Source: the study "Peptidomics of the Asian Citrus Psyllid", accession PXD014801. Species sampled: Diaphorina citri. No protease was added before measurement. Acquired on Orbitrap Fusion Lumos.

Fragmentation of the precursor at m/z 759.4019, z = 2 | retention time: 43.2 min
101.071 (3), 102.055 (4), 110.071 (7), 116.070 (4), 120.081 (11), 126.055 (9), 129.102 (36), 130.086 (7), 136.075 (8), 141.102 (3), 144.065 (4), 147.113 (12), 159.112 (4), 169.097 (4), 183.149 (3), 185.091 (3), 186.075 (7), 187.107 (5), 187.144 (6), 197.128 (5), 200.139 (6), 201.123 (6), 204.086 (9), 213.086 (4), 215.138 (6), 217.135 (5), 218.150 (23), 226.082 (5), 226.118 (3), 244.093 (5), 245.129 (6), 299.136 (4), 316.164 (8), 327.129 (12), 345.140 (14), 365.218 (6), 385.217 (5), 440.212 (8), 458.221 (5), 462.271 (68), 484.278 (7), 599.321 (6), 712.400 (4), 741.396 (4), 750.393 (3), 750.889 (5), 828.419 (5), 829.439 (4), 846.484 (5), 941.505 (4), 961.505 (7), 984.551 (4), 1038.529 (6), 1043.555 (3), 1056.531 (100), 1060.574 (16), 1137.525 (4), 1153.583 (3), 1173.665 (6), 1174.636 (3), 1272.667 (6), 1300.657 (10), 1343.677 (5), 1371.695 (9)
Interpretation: [Acetyl]-SNTIVDRIDPFAK, probability 0.99
Calculated mass: 1516.7886 Da
Intensity explained: 79%
Bonds covered: 11 of 12
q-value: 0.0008
Source protein: Serine/threonine-protein phosphatase 2A 56 kDa regulatory subunit epsilon isoform-like (LOC103515990, A0A3Q0JB73)
Position in protein: 2-14
Measured neutral mass: 1516.789 Da
Residues whose order the peaks leave open: S1-N2
Fragment assignments: 102.06 = a1, 120.08 = immonium F, 129.10 = y1-H2O, 130.09 = y1-NH3, 147.11 = y1, 185.09 = internal-DP-CO, 187.14 = internal-TI-CO, 197.13 = internal-TI-H2O, 200.14 = y2-H2O, 201.12 = y2-NH3, 213.09 = internal-DP, 215.14 = internal-TI, 217.14 = internal-PF-CO, 218.15 = y2, 226.08 = b2-H2O, 244.09 = b2, 245.13 = internal-PF, 316.16 = internal-PFA, 327.13 = b3-H2O, 345.14 = b3, 365.22 = y3, 385.22 = internal-DRI, 440.21 = b4-H2O, 458.22 = b4, 462.27 = y4, 750.39 = p-H2O^2+, 750.89 = p-NH3^2+, 828.42 = b7, 846.48 = y7, 941.51 = b8, 961.51 = y8, 1038.53 = b9-H2O, 1043.56 = y9-NH3, 1056.53 = b9, 1060.57 = y9, 1153.58 = b10, 1173.67 = y10, 1300.66 = b11, 1371.70 = b12